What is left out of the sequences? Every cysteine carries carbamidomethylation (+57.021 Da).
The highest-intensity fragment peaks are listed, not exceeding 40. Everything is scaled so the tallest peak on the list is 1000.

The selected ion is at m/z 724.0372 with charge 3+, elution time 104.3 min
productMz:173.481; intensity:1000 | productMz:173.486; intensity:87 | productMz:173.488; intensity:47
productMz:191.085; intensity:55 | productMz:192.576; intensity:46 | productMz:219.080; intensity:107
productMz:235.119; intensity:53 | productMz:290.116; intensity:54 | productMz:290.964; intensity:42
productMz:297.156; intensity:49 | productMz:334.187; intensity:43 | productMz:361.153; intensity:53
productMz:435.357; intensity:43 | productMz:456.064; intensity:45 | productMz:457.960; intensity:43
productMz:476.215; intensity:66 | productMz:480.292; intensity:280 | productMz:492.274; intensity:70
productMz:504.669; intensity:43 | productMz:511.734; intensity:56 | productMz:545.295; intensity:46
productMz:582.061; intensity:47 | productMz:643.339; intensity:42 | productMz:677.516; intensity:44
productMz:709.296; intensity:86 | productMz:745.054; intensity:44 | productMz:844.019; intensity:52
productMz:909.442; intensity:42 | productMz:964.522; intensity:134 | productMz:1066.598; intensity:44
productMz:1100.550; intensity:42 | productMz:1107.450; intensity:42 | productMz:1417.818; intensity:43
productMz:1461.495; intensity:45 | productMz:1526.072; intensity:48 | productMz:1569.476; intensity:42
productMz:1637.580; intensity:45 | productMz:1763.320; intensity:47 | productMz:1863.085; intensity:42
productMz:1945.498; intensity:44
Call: M(ox)AAAYGQLEAALNEAGIPHVK, probability 90%
Formula: C95H152N26O30S; Precursor mass error: +0.4 ppm; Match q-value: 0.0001; Protein: Aminotransferase class I/classII large domain-containing protein (CHLRE_06g306400v5, A0A2K3DRG3); Protein positions: 316-336; Organism: Chlamydomonas reinhardtii; Observed mass: 2169.090 Da; Order not shown by the fragments: M1-A2, Y5-Q7, L8-L12, N13-I17, P18-K21
Identified fragments:
y4: 480.292
y9: 964.522
b2: 219.080
b3: 290.116
b4: 361.153
b7: 709.296
b4-CH4SO: 297.156
a2: 191.085
internal PHV: 334.187

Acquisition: The sample originates from Chlamydomonas reinhardtii. Recorded for this sample: material: soluble secretome of mating gametes; extract: SDS-PAGE gel slice, tryptic digest. The digestion used trypsin. MS instrument: Orbitrap Fusion | fragmentation: HCD.